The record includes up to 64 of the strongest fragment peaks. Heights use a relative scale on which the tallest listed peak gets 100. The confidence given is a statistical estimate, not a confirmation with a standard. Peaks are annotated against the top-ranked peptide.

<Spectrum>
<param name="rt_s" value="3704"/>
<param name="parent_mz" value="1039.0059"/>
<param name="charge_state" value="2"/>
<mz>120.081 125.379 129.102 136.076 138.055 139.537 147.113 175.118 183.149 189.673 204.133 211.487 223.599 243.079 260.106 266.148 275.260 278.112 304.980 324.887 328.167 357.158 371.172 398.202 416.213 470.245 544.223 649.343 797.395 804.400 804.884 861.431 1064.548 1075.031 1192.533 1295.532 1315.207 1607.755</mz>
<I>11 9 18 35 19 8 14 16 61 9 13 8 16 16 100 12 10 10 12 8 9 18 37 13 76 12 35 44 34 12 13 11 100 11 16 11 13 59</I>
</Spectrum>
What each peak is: immonium F = 120.081, y1-H2O = 129.102, y1 = 147.113, y2 = 204.133, b2 = 260.106, b3 = 357.158, C[+57.0215]PL internal = 371.172, y4-H2O = 398.202, y4 = 416.213, b4 = 470.245, PTTED internal = 544.223, PGLPFH internal = 649.343, y7 = 797.395, y15²⁺ = 804.400, y10 = 1064.548, y15 = 1607.755
Possible identities:
  VC[+57.0215]PLPTTEDPGLPFHPN[+0.9840]GK: good
Calculated monoisotopic mass: 2075.9986 Da | Share of listed intensity explained: 64% | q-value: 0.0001

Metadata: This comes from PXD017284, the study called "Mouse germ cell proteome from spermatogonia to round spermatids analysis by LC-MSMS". The sample material stems from Mus musculus. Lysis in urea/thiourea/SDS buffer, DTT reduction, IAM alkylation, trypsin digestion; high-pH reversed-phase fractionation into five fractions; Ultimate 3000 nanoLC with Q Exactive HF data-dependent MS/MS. Recorded for this sample: material: male germ cells; fraction: fraction 2. Digestion was done with trypsin. Acquisition details: instrument Q Exactive HF, fragmentation HCD.